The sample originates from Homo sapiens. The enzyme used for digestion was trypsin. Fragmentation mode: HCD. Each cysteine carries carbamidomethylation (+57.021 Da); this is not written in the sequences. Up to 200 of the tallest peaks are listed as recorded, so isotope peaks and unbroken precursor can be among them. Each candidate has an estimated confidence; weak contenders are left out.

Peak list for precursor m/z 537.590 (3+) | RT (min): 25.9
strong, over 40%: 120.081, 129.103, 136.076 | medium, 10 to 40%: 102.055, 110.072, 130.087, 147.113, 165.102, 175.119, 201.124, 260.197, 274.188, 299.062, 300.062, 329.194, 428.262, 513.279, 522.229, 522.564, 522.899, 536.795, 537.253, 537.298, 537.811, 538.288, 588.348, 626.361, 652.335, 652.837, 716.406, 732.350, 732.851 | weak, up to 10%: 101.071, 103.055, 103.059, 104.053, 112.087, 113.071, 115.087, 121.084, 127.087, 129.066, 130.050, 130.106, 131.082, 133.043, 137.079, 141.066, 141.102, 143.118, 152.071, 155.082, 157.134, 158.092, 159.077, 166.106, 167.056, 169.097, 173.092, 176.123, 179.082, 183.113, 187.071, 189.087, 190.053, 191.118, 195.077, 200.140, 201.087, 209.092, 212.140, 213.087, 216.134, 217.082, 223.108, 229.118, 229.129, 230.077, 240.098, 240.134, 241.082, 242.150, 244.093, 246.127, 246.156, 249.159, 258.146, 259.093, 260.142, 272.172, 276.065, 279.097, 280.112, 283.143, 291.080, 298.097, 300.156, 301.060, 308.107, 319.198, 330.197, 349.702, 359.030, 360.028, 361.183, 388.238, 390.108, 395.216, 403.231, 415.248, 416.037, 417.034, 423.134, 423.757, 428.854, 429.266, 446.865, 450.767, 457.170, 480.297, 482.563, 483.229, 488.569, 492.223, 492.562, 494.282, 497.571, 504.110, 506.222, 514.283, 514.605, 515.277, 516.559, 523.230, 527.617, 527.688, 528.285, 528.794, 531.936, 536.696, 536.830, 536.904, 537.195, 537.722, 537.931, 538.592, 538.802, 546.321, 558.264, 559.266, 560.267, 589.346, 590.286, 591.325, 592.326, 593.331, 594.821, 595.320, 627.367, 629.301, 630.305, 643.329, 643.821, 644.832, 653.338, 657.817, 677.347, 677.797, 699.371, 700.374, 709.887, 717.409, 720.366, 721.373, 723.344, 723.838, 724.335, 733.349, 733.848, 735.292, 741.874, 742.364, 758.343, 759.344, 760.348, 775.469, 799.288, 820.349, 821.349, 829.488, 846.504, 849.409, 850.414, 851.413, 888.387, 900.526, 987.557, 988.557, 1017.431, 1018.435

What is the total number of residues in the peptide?
It has 14 residues.

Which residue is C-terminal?
Arginine, R.

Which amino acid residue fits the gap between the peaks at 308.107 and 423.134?
The observed gap, 115.027, agrees with the residue mass of aspartate (D), 115.027.

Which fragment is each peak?
imm(Q): 101.071
imm(E): 102.055
imm(E) M+1: 103.059
imm(R-17): 112.087
imm(F): 120.081
imm(F) M+1: 121.084
imm(C(cam)): 133.043
y1-17: 158.092
y1: 175.119
y1 M+1: 176.123
y2: 274.188
a2: 280.112
b2: 308.107
y6-18(2+): 349.702
int. CDN: 390.108
y3: 403.231
y7(2+): 415.248
b3: 423.134
y8(2+): 450.767
y13(3+): 488.569
y9(2+): 494.282
y10-18(2+): 528.794
y5: 588.348
y5 M+1: 589.346
y11(2+): 594.821
y11(2+) M+1: 595.320
y12-18(2+): 643.329
y12-17(2+): 643.821
y12(2+): 652.335
y12(2+) M+1: 652.837
y12(2+) M+2: 653.338
y6: 716.406
y6 M+1: 717.409
y13-18(2+): 723.344
y13-17(2+): 723.838
y13(2+): 732.350
y13(2+) M+1: 732.851
y13(2+) M+2: 733.349
y13(2+) M+3: 733.848
y7: 829.488
y8: 900.526
y9: 987.557
y9 M+1: 988.557

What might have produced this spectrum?
FCDNSSAIQGKEVR (0.99)
Likely also present: GRGTGEAEEEYVGPR (3+), giving y2 272.172, y3 329.194, y4 428.262, b6 558.264, y5 591.325, b7 629.301, y6 720.366, b8 758.343, y7 849.409